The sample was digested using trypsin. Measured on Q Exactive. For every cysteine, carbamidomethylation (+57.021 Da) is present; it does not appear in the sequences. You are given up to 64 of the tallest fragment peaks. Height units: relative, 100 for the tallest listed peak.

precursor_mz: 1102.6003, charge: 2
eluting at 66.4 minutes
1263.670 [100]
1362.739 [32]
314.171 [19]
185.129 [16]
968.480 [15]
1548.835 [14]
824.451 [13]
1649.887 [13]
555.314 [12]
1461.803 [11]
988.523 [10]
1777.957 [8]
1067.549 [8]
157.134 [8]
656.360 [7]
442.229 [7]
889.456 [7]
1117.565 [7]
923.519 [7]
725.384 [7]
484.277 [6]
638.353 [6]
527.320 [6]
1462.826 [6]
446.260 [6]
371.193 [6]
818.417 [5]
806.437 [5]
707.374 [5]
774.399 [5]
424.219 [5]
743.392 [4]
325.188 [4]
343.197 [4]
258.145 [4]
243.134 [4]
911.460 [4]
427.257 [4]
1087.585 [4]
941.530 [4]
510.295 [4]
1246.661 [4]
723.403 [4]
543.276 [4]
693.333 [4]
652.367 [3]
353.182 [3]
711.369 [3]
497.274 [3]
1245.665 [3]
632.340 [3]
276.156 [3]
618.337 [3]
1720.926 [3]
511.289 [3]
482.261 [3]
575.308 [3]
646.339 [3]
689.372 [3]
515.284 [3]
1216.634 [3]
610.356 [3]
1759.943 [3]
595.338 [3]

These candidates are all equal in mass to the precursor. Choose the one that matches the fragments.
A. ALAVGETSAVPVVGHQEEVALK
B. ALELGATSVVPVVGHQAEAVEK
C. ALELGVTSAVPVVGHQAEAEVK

B, namely ALELGATSVVPVVGHQAEAVEK. Tally of matched b and y ions: 1 for A, 24 for B and 17 for C.

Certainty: 0.99
What each peak is: 157.134 [a2], 185.129 [b2], 243.134 [int LE], 258.145 [y2-H2O], 276.156 [y2], 314.171 [b3], 343.197 [int LGAT], 371.193 [int ELGA], 427.257 [b4], 446.260 [y4], 484.277 [b5], 527.320 [a6], 555.314 [b6], 575.308 [y5], 618.337 [int PVVGHQ], 632.340 [y12²⁺], 638.353 [b7-H2O], 646.339 [y6], 656.360 [b7], 725.384 [b8-H2O], 743.392 [b8], 774.399 [y7], 824.451 [b9-H2O], 911.460 [y8], 923.519 [b10-H2O], 941.530 [b10], 968.480 [y9], 1067.549 [y10], 1245.665 [y12-H2O], 1246.661 [y12-H2O 13C], 1263.670 [y12], 1362.739 [y13], 1461.803 [y14], 1548.835 [y15], 1649.887 [y16], 1720.926 [y17], 1759.943 [y18-H2O], 1777.957 [y18]